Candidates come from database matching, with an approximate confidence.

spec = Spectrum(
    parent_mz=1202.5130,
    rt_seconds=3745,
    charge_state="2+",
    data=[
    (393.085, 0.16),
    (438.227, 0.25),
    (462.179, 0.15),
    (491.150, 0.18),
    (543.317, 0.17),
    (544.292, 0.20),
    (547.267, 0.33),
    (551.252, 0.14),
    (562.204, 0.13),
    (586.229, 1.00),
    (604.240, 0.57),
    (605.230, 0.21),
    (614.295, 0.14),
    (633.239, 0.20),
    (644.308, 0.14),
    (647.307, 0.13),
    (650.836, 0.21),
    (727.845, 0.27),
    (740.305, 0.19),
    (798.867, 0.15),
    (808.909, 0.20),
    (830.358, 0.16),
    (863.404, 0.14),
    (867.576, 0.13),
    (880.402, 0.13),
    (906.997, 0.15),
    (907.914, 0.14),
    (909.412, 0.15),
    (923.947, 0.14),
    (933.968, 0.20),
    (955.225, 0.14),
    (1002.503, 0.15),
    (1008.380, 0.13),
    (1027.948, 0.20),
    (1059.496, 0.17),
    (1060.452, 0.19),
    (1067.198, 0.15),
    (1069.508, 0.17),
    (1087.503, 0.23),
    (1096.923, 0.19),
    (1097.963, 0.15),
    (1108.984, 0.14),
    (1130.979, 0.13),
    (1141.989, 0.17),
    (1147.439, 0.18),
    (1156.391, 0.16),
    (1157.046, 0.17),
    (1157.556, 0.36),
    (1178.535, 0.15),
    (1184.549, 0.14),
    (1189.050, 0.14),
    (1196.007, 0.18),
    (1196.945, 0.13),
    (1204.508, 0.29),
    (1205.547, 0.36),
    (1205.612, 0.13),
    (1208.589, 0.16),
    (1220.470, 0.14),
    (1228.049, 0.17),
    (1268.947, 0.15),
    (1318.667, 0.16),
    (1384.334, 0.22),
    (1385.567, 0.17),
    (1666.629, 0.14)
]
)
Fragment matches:
y4+ 551.252
y9+ 1184.549
b4+ 491.150
b5+ 604.240
b10+ 1220.470
b5-H2O+ 586.229
Assignment: C[Carbamidomethyl]NDTIPEDFQEFQTQNFDR (confidence 0.60); or anything else (confidence 0.40)
Neutral mass: 2403.011 Da

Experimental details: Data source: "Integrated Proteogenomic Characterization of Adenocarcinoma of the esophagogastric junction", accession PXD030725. The sample analysed here came from Homo sapiens. Sample details: material: esophagogastric junction tissue. The digestion used trypsin. Instrument for these spectra: autoflex.